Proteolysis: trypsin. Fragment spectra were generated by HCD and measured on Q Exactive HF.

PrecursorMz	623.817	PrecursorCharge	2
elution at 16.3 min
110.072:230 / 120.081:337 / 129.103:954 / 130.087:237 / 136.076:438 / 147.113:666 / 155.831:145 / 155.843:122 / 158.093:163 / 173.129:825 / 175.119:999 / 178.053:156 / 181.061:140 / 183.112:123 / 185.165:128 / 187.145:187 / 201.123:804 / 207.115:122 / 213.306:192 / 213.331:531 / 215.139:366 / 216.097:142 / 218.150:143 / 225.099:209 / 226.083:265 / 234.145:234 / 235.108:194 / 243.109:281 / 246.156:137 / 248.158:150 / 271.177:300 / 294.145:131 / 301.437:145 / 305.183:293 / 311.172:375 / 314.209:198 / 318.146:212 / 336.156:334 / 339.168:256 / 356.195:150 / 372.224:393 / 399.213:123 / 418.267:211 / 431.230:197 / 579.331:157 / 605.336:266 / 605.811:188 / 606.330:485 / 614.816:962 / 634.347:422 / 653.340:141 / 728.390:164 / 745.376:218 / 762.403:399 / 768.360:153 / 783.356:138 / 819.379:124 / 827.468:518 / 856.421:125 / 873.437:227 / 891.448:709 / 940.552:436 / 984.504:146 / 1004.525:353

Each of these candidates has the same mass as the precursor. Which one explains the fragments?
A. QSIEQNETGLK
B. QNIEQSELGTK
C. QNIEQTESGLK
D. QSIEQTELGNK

Selected: B, QNIEQSELGTK. How many b and y ions does each candidate match? 3 for A, 10 for B, 7 for C and 2 for D.

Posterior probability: 99%
Peak annotations: 129.103 is y1-H2O, 130.087 is y1-NH3, 147.113 is y1, 225.099 is b2-H2O, 226.083 is b2-NH3, 243.109 is b2, 248.158 is y2, 305.183 is y3, 339.168 is b3-NH3, 356.195 is b3, 418.267 is y4, 614.816 is precursor-H2O 2+, 634.347 is y6, 745.376 is y7-NH3, 762.403 is y7, 873.437 is y8-H2O, 891.448 is y8, 1004.525 is y9